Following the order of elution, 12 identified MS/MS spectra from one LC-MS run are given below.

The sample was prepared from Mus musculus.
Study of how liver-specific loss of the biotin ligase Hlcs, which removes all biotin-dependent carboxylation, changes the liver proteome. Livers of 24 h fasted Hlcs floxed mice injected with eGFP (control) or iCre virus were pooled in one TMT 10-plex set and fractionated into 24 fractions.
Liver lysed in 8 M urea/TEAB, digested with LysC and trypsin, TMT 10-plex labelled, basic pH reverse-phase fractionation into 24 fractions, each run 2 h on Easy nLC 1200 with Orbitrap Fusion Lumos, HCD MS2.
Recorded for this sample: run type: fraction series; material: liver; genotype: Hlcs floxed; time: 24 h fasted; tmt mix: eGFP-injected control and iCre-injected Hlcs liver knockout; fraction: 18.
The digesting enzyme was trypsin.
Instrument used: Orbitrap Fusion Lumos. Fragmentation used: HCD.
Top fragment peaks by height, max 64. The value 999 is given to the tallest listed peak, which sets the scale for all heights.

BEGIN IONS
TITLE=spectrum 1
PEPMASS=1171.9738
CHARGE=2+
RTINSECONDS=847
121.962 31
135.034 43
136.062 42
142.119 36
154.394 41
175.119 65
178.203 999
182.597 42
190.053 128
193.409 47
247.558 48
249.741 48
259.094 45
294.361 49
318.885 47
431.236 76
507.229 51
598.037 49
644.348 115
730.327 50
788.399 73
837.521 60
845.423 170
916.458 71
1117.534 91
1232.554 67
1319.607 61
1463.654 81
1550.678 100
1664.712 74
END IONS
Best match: [+42.0106]-M[+15.9949]EEGSSGGSGSSDSNAGGSGGVQQR
Assignment confidence: 99%
Fragment matches: y(9) 845.423; b(1) 190.053; y(6) 644.348; y(17) 1550.678; y(12) 1117.534; y(16) 1463.654; y(3) 431.236; y(19) 1664.712; y(8) 788.399; y(10) 916.458; y(13) 1232.554; y(1) 175.119; internal EE 259.094

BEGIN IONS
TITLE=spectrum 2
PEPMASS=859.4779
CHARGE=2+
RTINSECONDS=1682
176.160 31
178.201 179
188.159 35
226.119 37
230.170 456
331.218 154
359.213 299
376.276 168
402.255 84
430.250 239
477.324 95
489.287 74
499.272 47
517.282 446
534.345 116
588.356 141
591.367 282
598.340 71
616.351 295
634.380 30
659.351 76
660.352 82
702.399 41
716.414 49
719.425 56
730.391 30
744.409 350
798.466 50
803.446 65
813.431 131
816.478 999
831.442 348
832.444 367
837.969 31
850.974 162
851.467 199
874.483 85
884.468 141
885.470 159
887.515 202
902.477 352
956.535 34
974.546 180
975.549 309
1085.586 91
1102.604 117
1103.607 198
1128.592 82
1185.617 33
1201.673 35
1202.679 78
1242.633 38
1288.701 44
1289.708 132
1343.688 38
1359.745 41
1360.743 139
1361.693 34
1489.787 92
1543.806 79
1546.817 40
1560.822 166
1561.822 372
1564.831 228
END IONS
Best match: [+229.1629]-EASVQSAPQGGTK[+229.1629]
Assignment confidence: 99%
Fragment matches: y(6) 816.478; intact tag 230.170; b(3) 517.282; b(6) isotope 832.444; b(7) 902.477; b(5) 744.409; b(6) 831.442; b(1) 359.213; b(4) 616.351; y(4) 591.367; b(2) 430.250; y(7) 887.515; y(8) 974.546; y(1) 376.276; b(7)-H2O isotope 885.470; a(1) 331.218; b(7)-H2O 884.468; a(4) 588.356; b(6)-H2O 813.431; y(9) 1102.604; y(3) 534.345; y(2) 477.324; y(9)-NH3 1085.586; a(7) 874.483; a(2) 402.255; a(3) 489.287; b(4)-H2O 598.340; a(6) 803.446; y(5) 719.425; y(6)-H2O 798.466; a(5) 716.414; b(3)-H2O 499.272; y(11) 1288.701; y(5)-NH3 702.399; y(12) 1359.745; internal PQ 226.119; y(10) 1201.673; y(8)-H2O 956.535

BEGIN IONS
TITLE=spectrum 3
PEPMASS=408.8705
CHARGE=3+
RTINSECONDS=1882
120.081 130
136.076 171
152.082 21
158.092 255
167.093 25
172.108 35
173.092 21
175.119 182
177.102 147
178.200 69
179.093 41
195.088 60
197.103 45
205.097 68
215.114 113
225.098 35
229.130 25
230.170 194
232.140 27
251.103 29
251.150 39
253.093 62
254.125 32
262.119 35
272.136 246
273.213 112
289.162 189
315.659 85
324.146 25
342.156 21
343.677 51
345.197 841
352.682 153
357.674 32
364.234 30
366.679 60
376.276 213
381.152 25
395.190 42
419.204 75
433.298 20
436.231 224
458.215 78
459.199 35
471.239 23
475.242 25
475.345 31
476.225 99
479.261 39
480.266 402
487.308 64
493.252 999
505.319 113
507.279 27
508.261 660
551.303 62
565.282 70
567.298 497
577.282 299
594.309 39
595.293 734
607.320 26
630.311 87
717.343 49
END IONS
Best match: [+229.1629]-DYSHGFGGR
Assignment confidence: 99%
Fragment matches: y(5) 493.252; b(1) 345.197; b(3) 595.293; b(2) 508.261; a(3) 567.298; a(2) 480.266; b(3)-H2O 577.282; y(1)-NH3 158.092; y(3)-NH3 272.136; y(4) 436.231; intact tag 230.170; y(3) 289.162; y(1) 175.119; imm Y 136.076; internal GF-CO 177.102; imm F 120.081; y(2)-NH3 215.114; y(5)-NH3 476.225; y(6) 630.311; y(6)++ 315.659; y(4)-NH3 419.204; internal GF 205.097; internal HG 195.088; b(4)++ 366.679; y(7) 717.343; internal SH-CO 197.103; b(5)++ 395.190; internal SH 225.098; internal GFG 262.119; b(4)-H2O++ 357.674; internal YS 251.103; y(2) 232.140; internal HG-CO 167.093; internal HGF 342.156

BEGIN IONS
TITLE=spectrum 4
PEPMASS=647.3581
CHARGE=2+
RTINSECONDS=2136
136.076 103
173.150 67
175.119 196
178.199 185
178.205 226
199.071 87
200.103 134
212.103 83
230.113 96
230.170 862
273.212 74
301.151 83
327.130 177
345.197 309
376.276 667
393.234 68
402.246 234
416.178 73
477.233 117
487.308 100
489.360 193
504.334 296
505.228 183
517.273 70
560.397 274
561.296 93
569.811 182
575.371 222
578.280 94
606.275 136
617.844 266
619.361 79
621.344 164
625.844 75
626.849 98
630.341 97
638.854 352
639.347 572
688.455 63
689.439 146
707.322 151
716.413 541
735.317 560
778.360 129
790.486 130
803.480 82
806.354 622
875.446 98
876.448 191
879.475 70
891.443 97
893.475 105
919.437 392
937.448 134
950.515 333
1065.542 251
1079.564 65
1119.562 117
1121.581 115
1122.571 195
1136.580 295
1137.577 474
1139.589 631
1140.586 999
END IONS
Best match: [+229.1629]-YLDRDLNR
Assignment confidence: 90%
Fragment matches: intact tag 230.170; y(3) 402.246; y(1) 175.119; b(3) 621.344; imm Y 136.076; b(5)-NH3 875.446; y(4) 517.273; b(1) 393.234

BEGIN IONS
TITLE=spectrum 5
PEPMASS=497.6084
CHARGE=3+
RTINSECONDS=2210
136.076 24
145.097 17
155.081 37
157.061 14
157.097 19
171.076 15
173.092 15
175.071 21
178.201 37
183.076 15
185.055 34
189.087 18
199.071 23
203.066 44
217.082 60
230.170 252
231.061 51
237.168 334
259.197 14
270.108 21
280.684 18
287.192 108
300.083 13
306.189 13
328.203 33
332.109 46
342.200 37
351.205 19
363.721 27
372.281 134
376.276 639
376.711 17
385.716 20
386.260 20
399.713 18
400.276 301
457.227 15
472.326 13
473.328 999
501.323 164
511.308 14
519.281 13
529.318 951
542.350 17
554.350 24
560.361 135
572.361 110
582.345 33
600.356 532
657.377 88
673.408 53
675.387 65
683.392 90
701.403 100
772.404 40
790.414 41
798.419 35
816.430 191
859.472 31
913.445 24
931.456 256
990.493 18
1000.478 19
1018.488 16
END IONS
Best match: [+229.1629]-GLEATDDSPK[+229.1629]
Assignment confidence: 99%
Fragment matches: y(2) 473.328; b(3) 529.318; y(1) 376.276; b(4) 600.356; y(2)++ 237.168; b(2) 400.276; b(7) 931.456; intact tag 230.170; b(6) 816.430; a(3) 501.323; y(3) 560.361; a(2) 372.281; a(4) 572.361; b(1) 287.192; b(5) 701.403; b(5)-H2O 683.392; y(4)-H2O 657.377; y(4) 675.387; internal TD 217.082; a(5) 673.408; internal DD 231.061; internal TDD 332.109; internal DS 203.066; y(5) 790.414; y(5)-H2O 772.404; internal AT-H2O 155.081; b(6)-H2O 798.419; internal DS-H2O 185.055; b(4)-H2O 582.345; b(7)-H2O 913.445; internal TD-H2O 199.071; internal DS-CO 175.071; b(8)-H2O 1000.478; internal TD-CO 189.087; a(8) 990.493; y(3)++ 280.684; internal AT-CO 145.097; y(3)-H2O 542.350; b(8) 1018.488; internal AT 173.092; a(1) 259.197; b(3)-H2O 511.308

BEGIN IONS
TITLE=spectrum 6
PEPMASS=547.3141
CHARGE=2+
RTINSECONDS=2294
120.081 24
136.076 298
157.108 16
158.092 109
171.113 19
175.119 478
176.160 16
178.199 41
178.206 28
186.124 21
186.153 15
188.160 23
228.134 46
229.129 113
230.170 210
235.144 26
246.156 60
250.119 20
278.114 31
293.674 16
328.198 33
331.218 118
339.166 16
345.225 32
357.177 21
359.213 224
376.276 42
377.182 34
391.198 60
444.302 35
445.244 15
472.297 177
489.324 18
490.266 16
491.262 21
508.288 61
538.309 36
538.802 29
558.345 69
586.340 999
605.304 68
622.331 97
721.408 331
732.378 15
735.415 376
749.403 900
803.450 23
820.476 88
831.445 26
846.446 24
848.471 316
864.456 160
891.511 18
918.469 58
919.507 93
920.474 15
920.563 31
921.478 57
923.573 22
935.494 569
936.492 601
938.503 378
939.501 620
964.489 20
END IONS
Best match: [+229.1629]-ELNYVAR
Assignment confidence: 99%
Fragment matches: b(3) 586.340; b(4) 749.403; y(1) 175.119; y(6) 735.415; a(4) 721.408; b(5) 848.471; imm Y 136.076; b(1) 359.213; intact tag 230.170; b(2) 472.297; a(1) 331.218; y(2)-NH3 229.129; y(1)-NH3 158.092; y(5) 622.331; b(6) 919.507; a(5) 820.476; a(3) 558.345; y(5)-NH3 605.304; y(4) 508.288; internal LNY 391.198; y(2) 246.156; internal LN 228.134; p-H2O++ 538.309; a(2) 444.302; internal NYV 377.182; y(3)-NH3 328.198; y(3) 345.225; internal NY 278.114; p-NH3++ 538.802; b(5)-NH3 831.445; y(4)-NH3 491.262; internal NY-CO 250.119; internal VA 171.113; a(6) 891.511; internal LNYV 490.266; y(1)-H2O 157.108; b(4)-NH3 732.378

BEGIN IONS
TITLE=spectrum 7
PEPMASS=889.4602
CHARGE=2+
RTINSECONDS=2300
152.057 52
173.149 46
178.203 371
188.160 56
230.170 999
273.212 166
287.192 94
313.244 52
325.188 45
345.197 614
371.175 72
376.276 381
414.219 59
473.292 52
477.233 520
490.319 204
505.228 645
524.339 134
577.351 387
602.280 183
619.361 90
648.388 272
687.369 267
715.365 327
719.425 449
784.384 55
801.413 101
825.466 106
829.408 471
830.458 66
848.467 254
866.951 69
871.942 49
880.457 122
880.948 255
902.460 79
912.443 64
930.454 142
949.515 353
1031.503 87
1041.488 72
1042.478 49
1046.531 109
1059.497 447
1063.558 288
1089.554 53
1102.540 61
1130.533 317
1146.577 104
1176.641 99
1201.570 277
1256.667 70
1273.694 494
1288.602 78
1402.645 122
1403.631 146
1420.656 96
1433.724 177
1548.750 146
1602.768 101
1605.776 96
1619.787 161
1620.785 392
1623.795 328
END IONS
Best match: [+229.1629]-DC[+57.0215]PLNTEAASNK[+229.1629]
Assignment confidence: 99%
Fragment matches: intact tag 230.170; b(2) 505.228; b(1) 345.197; a(2) 477.233; y(10) 1273.694; b(5) 829.408; y(5) 719.425; b(7) 1059.497; y(3) 577.351; y(1) 376.276; y(7) 949.515; b(4) 715.365; b(8) 1130.533; y(8) 1063.558; b(9) 1201.570; y(4) 648.388; a(4) 687.369; p-NH3++ 880.948; y(6) 848.467; y(2) 490.319; b(3) 602.280; y(11) 1433.724; b(6) 930.454; b(11) 1402.645; p-H2O++ 880.457; y(8)-NH3 1046.531; a(5) 801.413; y(9) 1176.641; a(7) 1031.503; a(6) 902.460; b(10) 1288.602; b(7)-H2O 1041.488; internal C[+57.0215]PL 371.175; y(10)-NH3 1256.667; y(6)-H2O 830.458; b(6)-H2O 912.443; a(8) 1102.540; y(2)-NH3 473.292; b(7)-NH3 1042.478; internal PLN 325.188

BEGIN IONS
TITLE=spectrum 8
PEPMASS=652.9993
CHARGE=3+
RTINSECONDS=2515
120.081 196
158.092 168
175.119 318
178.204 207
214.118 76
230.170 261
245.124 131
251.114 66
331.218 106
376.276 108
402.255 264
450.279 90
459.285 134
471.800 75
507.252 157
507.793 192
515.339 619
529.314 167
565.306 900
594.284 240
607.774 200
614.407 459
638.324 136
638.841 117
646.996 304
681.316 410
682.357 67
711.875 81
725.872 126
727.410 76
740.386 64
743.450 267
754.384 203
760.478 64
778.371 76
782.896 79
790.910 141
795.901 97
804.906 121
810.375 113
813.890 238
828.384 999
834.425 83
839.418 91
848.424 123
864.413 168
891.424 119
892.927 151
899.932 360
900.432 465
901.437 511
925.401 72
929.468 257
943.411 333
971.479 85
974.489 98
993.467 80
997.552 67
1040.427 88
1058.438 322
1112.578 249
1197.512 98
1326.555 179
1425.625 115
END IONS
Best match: [+229.1629]-TALVERDDFSSGTSSR
Assignment confidence: 99%
Fragment matches: y(8) 828.384; b(8)++ 565.306; b(3) 515.339; b(4) 614.407; y(7) 681.316; y(9) 943.411; y(10) 1058.438; y(1) 175.119; p-H2O+++ 646.996; b(5) 743.450; b(2) 402.255; intact tag 230.170; b(8)-NH3 1112.578; y(6) 594.284; y(15)++ 813.890; b(12)++ 754.384; y(11)++ 607.774; imm F 120.081; b(7)++ 507.793; y(12)-NH3 1326.555; y(1)-NH3 158.092; y(5) 507.252; y(2)-NH3 245.124; b(11)++ 725.872; b(14)++ 848.424; b(13)++ 804.906; b(9)++ 638.841; y(13)-NH3 1425.625; y(8)-H2O 810.375; b(1) 331.218; y(11)-NH3 1197.512; b(13)-H2O++ 795.901; b(14)-H2O++ 839.418; b(6)++ 450.279; y(10)-H2O 1040.427; y(14)++ 778.371; y(9)-H2O 925.401; b(10)++ 682.357; b(7)-NH3 997.552

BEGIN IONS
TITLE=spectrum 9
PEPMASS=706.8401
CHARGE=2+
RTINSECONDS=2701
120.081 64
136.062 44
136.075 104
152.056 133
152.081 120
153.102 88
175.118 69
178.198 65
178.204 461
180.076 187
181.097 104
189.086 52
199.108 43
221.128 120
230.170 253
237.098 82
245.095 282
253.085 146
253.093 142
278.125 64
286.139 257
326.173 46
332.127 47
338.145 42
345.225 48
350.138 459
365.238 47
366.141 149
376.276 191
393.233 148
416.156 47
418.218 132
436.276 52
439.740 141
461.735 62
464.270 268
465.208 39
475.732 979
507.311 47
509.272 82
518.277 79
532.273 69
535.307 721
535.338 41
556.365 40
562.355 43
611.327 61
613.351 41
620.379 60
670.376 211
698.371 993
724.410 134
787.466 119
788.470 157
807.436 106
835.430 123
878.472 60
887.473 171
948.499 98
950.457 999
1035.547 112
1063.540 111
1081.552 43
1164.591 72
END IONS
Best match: [+229.1629]-YAAYHDLPM[+15.9949]S
Assignment confidence: 99%
Fragment matches: b(6) 950.457; b(4) 698.371; b(6)++ 475.732; b(3) 535.307; y(3) 350.138; internal PM[+15.9949] 245.095; b(2) 464.270; y(3)-CH4SO 286.139; intact tag 230.170; a(4) 670.376; b(1) 393.233; y(2) 253.085; internal HD 253.093; b(5)++ 418.218; b(5) 835.430; a(7) 1035.547; b(7) 1063.540; a(5) 807.436; imm Y 136.075; b(7)++ 532.273; a(2) 436.276; y(2)-CH4SO 189.086; y(3)-H2O 332.127; a(1) 365.238; a(3) 507.311; internal YHD 416.156; internal DLP 326.173

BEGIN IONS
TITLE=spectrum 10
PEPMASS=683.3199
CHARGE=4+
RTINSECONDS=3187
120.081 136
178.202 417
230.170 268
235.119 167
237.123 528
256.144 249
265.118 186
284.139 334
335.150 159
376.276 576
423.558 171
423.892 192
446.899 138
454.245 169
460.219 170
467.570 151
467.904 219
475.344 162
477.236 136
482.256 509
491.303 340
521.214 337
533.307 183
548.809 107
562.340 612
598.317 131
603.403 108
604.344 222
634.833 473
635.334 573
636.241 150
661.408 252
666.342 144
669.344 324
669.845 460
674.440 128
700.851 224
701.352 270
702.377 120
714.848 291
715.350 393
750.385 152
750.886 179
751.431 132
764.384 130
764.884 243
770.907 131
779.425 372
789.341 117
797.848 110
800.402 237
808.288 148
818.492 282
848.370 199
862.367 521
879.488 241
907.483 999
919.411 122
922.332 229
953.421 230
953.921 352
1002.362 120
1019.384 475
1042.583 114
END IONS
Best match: [+229.1629]-ERFPSLHGDC[+57.0215]VALPNGDDGEC[+57.0215]R
Assignment confidence: 90%
Fragment matches: b(9)++ isotope 635.334; y(9) 1019.384; b(9)++ 634.833; b(10)++ isotope 715.350; y(4) 521.214; b(10)++ 714.848; intact tag 230.170; y(8) 922.332; b(9)+++ isotope 423.892; b(9)+++ 423.558; y(2) 335.150; y(5) 636.241; y(7) 808.288; imm F 120.081; b(11)++ 764.384; y(9)-NH3 1002.362; b(7)++ 548.809

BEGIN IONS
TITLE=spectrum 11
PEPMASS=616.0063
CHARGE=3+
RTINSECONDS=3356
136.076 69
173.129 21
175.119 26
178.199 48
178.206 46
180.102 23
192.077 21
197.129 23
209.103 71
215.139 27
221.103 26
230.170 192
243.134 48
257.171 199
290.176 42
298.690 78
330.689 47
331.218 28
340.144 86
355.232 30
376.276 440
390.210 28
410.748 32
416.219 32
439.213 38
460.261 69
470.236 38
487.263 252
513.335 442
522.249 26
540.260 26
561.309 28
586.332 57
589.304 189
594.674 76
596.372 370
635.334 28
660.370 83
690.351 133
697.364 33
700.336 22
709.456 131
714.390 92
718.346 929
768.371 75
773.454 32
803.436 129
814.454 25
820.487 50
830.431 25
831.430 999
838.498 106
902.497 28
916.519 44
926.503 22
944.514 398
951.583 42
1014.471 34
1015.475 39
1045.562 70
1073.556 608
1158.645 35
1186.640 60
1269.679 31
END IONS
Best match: [+229.1629]-TEEELLEIM[+15.9949]HK[+229.1629]
Assignment confidence: 99%
Fragment matches: b(5) 831.430; b(4) 718.346; b(7) 1073.556; y(2) 513.335; y(1) 376.276; b(6) 944.514; y(3)-CH4SO 596.372; y(2)++ 257.171; intact tag 230.170; b(3) 589.304; a(4) 690.351; y(4)-CH4SO 709.456; a(5) 803.436; y(5)-CH4SO 838.498; y(3) 660.370; y(3)-CH4SO++ 298.690; p-CH4SO+++ 594.674; a(7) 1045.562; b(2) 460.261; b(8) 1186.640; internal EL 243.134; y(3)++ 330.689; a(6) 916.519; y(6)-CH4SO 951.583; a(8) 1158.645; y(4) 773.454; b(9)-CH4SO 1269.679; a(3) 561.309; y(5) 902.497; b(1) 331.218; internal EL-CO 215.139; b(6)-H2O 926.503; b(4)-H2O 700.336

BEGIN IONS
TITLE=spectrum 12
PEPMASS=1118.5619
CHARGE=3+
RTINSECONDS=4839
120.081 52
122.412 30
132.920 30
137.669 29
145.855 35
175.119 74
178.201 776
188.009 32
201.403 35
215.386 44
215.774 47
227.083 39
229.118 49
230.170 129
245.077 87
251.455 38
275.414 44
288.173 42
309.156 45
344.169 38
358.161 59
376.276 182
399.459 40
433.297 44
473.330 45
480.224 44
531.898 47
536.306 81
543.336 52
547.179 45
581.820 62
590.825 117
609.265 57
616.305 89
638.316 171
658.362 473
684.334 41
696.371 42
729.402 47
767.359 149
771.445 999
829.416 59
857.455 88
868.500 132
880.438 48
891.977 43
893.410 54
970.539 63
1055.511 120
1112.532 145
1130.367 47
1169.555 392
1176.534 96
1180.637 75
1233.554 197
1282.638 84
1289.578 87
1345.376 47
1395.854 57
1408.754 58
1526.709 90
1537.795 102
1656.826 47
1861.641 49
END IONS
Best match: [+229.1629]-LAEDLPPNTLDELIDELGGPENVAEM[+15.9949]TGR
Assignment confidence: 90%
Fragment matches: b(5) 771.445; b(4) 658.362; y(12)-CH4SO 1169.555; y(12) 1233.554; internal PPNTLD 638.316; y(11)-CH4SO 1112.532; b(6) 868.500; intact tag 230.170; y(10)-CH4SO 1055.511; b(12) 1537.795; y(11) 1176.534; y(15)-CH4SO 1526.709; y(6)-CH4SO 616.305; y(13)-CH4SO 1282.638; b(9) 1180.637; y(1) 175.119; y(8)-CH4SO 829.416; internal EDL 358.161; b(11) 1408.754; y(5) 609.265; y(8) 893.410; b(3) 543.336; internal PPN 309.156; y(4) 480.224